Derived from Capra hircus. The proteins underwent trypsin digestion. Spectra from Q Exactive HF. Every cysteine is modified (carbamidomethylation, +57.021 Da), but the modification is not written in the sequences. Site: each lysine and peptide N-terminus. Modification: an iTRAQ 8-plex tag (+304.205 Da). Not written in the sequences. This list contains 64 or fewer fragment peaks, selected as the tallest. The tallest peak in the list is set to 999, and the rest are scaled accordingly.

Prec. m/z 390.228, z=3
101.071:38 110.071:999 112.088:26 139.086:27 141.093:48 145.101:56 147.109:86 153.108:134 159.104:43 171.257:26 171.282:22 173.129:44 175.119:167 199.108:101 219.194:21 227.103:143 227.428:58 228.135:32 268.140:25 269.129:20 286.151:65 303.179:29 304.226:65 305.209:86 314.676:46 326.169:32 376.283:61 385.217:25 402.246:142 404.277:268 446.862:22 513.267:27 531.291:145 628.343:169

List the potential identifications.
{"VHPEVQR": "high, 99%"}

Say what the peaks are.
101.07 is imm. Q, 110.07 is imm. H, 112.09 is imm. R-17, 175.12 is y_1, 199.11 is internal PE-28, 227.10 is internal PE, 228.14 is internal VQ, 286.15 is y_2-17, 303.18 is y_2, 314.68 is y_5^2, 326.17 is internal PEV, 376.28 is a_1, 385.22 is y_3-17, 402.25 is y_3, 404.28 is b_1, 531.29 is y_4, 628.34 is y_5

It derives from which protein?
Rho guanine nucleotide exchange factor 12 (A0A8C2PDG7), residues 472 to 478 (not unique: other genes encoding it, 2).

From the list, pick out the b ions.
b1.